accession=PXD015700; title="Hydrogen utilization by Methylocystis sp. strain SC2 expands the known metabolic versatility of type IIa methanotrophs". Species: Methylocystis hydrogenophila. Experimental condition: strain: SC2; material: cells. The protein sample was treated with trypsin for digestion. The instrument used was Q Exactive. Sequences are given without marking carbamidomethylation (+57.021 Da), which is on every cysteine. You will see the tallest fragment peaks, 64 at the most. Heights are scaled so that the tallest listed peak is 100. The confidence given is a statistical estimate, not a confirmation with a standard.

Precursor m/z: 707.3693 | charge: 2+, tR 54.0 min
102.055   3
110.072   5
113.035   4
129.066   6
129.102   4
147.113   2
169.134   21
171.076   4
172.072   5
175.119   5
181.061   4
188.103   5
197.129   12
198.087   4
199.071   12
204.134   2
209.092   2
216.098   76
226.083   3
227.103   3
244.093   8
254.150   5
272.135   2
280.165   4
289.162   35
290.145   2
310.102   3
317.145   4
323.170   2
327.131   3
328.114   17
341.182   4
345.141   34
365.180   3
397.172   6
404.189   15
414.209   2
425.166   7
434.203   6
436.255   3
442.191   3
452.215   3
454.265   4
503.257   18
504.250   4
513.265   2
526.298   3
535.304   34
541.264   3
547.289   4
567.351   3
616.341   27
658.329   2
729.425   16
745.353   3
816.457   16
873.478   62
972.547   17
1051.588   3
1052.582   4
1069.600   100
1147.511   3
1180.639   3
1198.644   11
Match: TNEPVGSIIVDNR
Chance of being right: 99%
Monoisotopic mass: 1412.7260 Da
Mass error: -1.3 ppm
Matched intensity: 88%
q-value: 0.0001
Protein match: L,D-transpeptidase (EHO51_02705, A0A3G8M3M6)
Residues: 60-72
Residues the ladder does not order: T1-N2
Interpreted peaks: y10 at 1069.600; b2 at 216.098; y8 at 873.478; y2 at 289.162; y10(2+) at 535.304; b3 at 345.141; y5 at 616.341; int(PV-CO) at 169.134; y4 at 503.257; b3-NH3 at 328.114; y9 at 972.547; y6 at 729.425; y7 at 816.457; y3 at 404.189; b2-NH3 at 199.071; int(PV) at 197.129; y11 at 1198.644; int(NE) at 244.093; b4-NH3 at 425.166; y1 at 175.119; int(PVG) at 254.150; a2 at 188.103; int(PVGSI) at 454.265; b2-H2O at 198.087; a3 at 317.145; int(PVGS) at 341.182; y10-NH3 at 1052.582; b4 at 442.191; b5 at 541.264; Imm-E at 102.055; y10-H2O(2+) at 526.298; int(EP) at 227.103; int(PVGSII) at 567.351; int(NE-H2O) at 226.083; y11-H2O at 1180.639; b3-H2O at 327.131; y10-H2O at 1051.588; y2-NH3 at 272.135; int(EP-H2O) at 209.092; a5 at 513.265